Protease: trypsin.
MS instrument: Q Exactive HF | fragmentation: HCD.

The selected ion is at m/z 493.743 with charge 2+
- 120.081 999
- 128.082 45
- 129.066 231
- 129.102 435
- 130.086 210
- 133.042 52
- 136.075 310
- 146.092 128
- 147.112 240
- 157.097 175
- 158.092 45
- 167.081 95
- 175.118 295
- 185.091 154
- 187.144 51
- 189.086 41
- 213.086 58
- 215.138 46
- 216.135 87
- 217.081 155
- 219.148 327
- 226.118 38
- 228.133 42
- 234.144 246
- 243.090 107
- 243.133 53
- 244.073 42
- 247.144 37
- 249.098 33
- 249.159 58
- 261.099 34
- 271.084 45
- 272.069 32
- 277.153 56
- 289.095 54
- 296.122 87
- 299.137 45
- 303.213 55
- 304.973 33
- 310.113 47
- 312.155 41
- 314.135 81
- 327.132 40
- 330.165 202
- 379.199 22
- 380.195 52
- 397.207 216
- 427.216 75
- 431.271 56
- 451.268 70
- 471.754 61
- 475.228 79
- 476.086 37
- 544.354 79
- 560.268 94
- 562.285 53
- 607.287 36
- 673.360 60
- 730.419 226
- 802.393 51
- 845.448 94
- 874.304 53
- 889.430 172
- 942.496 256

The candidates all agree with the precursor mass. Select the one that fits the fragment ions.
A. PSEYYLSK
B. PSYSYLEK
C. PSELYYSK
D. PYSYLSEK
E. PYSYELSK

C, sequence PSELYYSK.

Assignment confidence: near certain, 99%
Labelled peaks:
m/z 129.102: y1-H2O
m/z 130.086: y1-NH3
m/z 136.075: immonium Y
m/z 147.112: y1
m/z 157.097: a2
m/z 167.081: b2-H2O
m/z 185.091: b2
m/z 216.135: y2-H2O
m/z 234.144: y2
m/z 296.122: b3-H2O
m/z 312.155: SEL-H2O internal
m/z 314.135: b3
m/z 330.165: SEL internal
m/z 379.199: y3-H2O
m/z 397.207: y3
m/z 427.216: b4
m/z 560.268: y4
m/z 673.360: y5
m/z 802.393: y6
m/z 889.430: y7